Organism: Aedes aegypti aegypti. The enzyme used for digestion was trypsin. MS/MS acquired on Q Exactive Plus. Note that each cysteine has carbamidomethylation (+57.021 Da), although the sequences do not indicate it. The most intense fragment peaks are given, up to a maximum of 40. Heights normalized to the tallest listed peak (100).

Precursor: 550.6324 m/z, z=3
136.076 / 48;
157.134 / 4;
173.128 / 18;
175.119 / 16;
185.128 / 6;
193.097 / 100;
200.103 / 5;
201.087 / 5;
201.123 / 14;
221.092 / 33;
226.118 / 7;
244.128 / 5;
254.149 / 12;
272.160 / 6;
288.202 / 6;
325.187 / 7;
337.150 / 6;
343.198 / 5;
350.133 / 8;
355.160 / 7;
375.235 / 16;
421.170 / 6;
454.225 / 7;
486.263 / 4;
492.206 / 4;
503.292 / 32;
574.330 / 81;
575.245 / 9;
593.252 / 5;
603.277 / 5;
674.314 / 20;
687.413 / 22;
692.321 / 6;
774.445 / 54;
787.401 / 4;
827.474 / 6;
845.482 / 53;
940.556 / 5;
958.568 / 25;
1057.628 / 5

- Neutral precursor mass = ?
  1648.875 Da, the result of (m/z minus 1.00728) times 3.

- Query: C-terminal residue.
  The residue is arginine (R).

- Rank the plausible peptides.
  GYEAATVIASLAQSIR - firm, 99%

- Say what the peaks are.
  175.119	y1
288.202	y2
375.235	y3
503.292	y4
574.330	y5
687.413	y6
774.445	y7
845.482	y8
958.568	y9
1057.628	y10
221.092	b2
350.133	b3
421.170	b4
492.206	b5
593.252	b6
692.321	b7
486.263	y4-NH3
827.474	y8-H2O
940.556	y9-H2O
575.245	b6-H2O
674.314	b7-H2O
787.401	b8-H2O
193.097	a2
157.134	internal IA-CO
173.128	internal TV-CO
185.128	internal IA
200.103	internal AQ
201.087	internal EA
201.123	internal TV
226.118	internal AAT-H2O
244.128	internal AAT
254.149	internal ATV-H2O
272.160	internal ATV
343.198	internal AATV
136.076	immonium Y

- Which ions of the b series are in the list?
  b2, b3, b4, b5, b6 and b7.

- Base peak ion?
  What appears at m/z 193.097 is a2, namely the first 2 residues (GY), charge 1+, minus CO.

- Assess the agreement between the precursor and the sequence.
  -1.9 ppm, based on a calculated m/z of 550.6334.